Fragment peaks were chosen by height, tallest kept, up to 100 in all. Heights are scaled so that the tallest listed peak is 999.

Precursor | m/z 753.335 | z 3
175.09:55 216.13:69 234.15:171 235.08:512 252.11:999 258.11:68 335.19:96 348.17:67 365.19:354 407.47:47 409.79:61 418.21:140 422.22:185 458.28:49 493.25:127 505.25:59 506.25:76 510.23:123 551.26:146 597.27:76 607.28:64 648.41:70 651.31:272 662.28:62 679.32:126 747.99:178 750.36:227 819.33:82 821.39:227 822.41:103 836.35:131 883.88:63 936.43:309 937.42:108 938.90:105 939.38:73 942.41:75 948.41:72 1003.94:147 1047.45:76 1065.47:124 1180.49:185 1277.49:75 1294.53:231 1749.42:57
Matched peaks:
y2 +SK: 234.15
y3 +T: 335.19
y4 +S: 422.22
y5 +E: 551.26
y6 +Q: 679.32
y7 +A: 750.36
y8 +A: 821.39
y9 +D: 936.43
y10 +E: 1065.47
y11 +D: 1180.49
y12 +N: 1294.53
y18^2: 1003.94
b2 +NH: 252.11
b3 +L: 365.19
b4 +Q: 493.25
b7 +DNN: 836.35
b10^2 +KND: 597.27
y2-H2O: 216.13
y10-H2O: 1047.45
y17-NH3^2: 938.90
b2-NH3: 235.08
b3-NH3: 348.17
b7-NH3: 819.33
int(QE): 258.11
Ranking:
* NHLQDNNKNDEDAAQESTSK (0.99)
Modified residues: none | Calculated mass: 2256.9843 Da | Share of listed intensity explained: 72% | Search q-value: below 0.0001 | From protein: DNA annealing helicase and endonuclease ZRANB3 (Zranb3, Q6NZP1) | Location: 651-670 | Organism: Mus musculus

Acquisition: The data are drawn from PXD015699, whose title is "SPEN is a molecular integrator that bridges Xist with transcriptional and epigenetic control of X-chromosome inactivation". The sample is from Mus musculus. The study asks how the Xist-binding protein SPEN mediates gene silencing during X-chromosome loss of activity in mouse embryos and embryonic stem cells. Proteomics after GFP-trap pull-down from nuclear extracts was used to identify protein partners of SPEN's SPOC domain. Peptides were generated by digestion with trypsin. Measured on Q Exactive HF-X (HCD).